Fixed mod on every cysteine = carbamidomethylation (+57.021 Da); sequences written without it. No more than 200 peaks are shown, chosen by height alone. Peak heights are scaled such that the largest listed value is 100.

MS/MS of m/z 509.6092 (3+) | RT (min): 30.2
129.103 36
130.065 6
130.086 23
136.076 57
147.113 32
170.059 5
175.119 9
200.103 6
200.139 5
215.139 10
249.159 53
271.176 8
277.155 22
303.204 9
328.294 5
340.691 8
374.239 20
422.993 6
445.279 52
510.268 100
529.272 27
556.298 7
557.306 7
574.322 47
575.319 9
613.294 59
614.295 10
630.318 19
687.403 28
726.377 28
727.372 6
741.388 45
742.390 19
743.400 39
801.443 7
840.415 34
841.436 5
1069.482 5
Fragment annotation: [(147.113, "y(1) +K"), (303.204, "y(3) +GV"), (374.239, "y(4) +A"), (445.279, "y(5) +A"), (574.322, "y(6) +E"), (687.403, "y(7) +L"), (801.443, "y(8) +N"), (613.294, "b(6)"), (726.377, "b(7) +L"), (840.415, "b(8) +N"), (129.103, "y(1)-H2O"), (130.086, "y(1)-NH3"), (556.298, "y(6)-H2O"), (200.103, "int AAG"), (614.295, "b(6)+i")]
Sequence: KPNTDGLNLEAAGVK
Conf.: 0.99
Precursor error: -2.8 ppm | Matched intensity: 46% | Bond coverage: 8 of 14 | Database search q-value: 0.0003 | Order not fixed by the main ion series: K1-G6, G13-V14

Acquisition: Conditions of this sample: organism: biofilm bacterial community (Sphingomonas, Caulobacter, Acidovorax); material: biofilm scraped from pool wall; setting: storage pool for radioactive materials in a nuclear facility. The digestion used trypsin. The instrument in this experiment was Q Exactive HF.